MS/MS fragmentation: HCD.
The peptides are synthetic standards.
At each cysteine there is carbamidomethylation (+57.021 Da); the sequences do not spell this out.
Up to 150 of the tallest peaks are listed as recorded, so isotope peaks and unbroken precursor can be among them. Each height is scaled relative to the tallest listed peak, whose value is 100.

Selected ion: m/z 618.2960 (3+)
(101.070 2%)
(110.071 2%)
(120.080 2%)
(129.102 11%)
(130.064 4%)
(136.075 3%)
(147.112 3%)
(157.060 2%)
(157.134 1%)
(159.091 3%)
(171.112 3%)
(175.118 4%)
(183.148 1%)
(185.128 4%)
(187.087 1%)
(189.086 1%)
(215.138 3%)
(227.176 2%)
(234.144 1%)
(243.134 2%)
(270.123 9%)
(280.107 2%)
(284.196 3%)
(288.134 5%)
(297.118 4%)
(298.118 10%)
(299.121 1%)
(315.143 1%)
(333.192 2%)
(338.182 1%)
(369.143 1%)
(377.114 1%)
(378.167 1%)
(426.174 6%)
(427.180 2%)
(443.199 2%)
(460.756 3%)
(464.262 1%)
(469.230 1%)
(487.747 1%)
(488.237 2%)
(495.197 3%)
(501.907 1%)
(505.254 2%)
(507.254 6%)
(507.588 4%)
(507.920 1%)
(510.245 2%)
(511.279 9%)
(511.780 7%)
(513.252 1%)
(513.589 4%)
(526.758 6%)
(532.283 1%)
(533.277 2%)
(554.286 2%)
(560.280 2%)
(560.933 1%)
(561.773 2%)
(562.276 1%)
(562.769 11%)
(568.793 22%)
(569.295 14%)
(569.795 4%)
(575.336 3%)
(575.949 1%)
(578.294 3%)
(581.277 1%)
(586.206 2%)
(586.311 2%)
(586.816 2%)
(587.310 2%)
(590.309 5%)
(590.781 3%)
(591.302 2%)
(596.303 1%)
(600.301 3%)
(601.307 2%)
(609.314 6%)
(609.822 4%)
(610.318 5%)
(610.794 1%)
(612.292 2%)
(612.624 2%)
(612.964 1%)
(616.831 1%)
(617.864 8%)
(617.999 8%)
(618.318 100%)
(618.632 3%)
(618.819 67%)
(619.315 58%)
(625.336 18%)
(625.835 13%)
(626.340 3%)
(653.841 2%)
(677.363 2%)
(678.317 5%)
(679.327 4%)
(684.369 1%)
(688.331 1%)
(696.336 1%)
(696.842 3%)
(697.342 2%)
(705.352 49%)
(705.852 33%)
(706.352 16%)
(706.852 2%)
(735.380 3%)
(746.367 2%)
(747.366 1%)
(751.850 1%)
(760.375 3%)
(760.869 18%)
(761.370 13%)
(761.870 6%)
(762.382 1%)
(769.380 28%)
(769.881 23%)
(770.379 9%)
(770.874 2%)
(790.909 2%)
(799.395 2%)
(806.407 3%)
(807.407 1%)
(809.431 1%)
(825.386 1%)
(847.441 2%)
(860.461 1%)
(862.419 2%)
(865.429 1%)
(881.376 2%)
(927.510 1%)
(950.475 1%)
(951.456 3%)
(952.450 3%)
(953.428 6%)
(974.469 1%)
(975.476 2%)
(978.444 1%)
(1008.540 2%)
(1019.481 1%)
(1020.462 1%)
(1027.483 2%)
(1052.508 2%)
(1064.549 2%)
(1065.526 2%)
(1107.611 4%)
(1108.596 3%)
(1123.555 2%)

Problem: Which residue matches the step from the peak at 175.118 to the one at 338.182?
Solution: With a residue mass of 163.063, tyrosine (Y) matches the gap of 163.064.

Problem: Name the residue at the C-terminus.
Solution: Residue: arginine (R).

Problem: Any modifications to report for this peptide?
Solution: None.

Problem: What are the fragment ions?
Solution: 175.118 = y1 +R; 338.182 = y2 +Y; 460.756 = y7^2; 511.279 = y8^2 +T; 568.793 = y9^2 +D; 625.336 = y10^2 +L; 705.352 = y11^2 +C; 769.380 = y12^2 +Q; 513.252 = y12^3; 862.419 = y13^2 +W; 560.280 = y9-NH3^2; 696.842 = y11-NH3^2; 760.375 = y12-H2O^2; 760.869 = y12-NH3^2; 298.118 = b2-H2O; 426.174 = b3-H2O; 586.206 = b4-H2O; 288.134 = a2; 612.292 = parent-H2O^3; 612.624 = parent-NH3^3; 315.143 = internal-WQ; 101.070 = Imm-Q; 136.075 = Imm-Y; 159.091 = Imm-W; 299.121 = b2-H2O iso1; 427.180 = b3-H2O iso1; 511.780 = y8^2 iso1; 569.295 = y9^2 iso1; 569.795 = y9^2 iso2; 612.964 = parent-NH3^3 iso1; 625.835 = y10^2 iso1; 626.340 = y10^2 iso2; 697.342 = y11-NH3^2 iso1; 705.852 = y11^2 iso1; 706.352 = y11^2 iso2; 706.852 = y11^2 iso3; 761.370 = y12-NH3^2 iso1; 761.870 = y12-NH3^2 iso2; 769.881 = y12^2 iso1; 770.379 = y12^2 iso2

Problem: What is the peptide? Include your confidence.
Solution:
1. EWQCLDTAQRNLYR (99%)